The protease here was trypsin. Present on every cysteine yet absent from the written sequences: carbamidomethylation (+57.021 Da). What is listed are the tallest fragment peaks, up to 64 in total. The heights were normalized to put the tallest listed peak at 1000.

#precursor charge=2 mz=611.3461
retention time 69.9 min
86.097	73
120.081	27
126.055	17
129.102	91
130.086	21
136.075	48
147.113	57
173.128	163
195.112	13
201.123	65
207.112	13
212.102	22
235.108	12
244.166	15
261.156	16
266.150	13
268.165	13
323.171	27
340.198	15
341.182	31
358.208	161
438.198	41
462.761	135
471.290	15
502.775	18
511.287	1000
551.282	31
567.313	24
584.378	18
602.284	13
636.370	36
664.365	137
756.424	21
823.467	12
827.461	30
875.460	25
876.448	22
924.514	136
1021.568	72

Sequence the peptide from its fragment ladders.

A precursor at m/z 611.3461 with charge 2+ means a neutral mass of 1220.678 Da.

Start at 19.018 (water plus a proton) and follow the y series from the C-terminus:
y1 147.113: +128.095 = K
y2 261.156: +114.043 = N
y3 358.208: +97.052 = P
y4 471.290: +113.082 = L/I
y5 584.378: +113.088 = L/I
y7 756.424: +172.046 = a gap consistent with D + G
y8 827.461: +71.037 = A
y9 924.514: +97.053 = P
y10 1021.568: +97.054 = P
Gap from the last y ion to MH+: 200.12 = a gap consistent with L/I + S, or T + V

The steps fix [200.12]PPA[172.046]LLPNK, where a mass stands for residues that they leave open. Mass does not tell L from I, so L stands for either.

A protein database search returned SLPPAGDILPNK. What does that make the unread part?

200.12 = SL (calculated 200.116)
172.046 = GD (calculated 172.048)
The peptide's calculated mass is 1220.676 Da.

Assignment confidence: 99%
Annotated peaks: imm(L/I) = 86.10; y1-H2O = 129.10; y1-NH3 = 130.09; y1 = 147.11; a2 = 173.13; int. PP = 195.11; b2 = 201.12; int. PN = 212.10; y2 = 261.16; int. PPA = 266.15; int. PPAG = 323.17; y3-H2O = 340.20; y3-NH3 = 341.18; y3 = 358.21; int. PPAGD = 438.20; y9²⁺ = 462.76; y4 = 471.29; y10-NH3²⁺ = 502.78; y10²⁺ = 511.29; int. PPAGDI = 551.28; int. PAGDIL = 567.31; y5 = 584.38; y7 = 756.42; y8 = 827.46; y9 = 924.51; y10 = 1021.57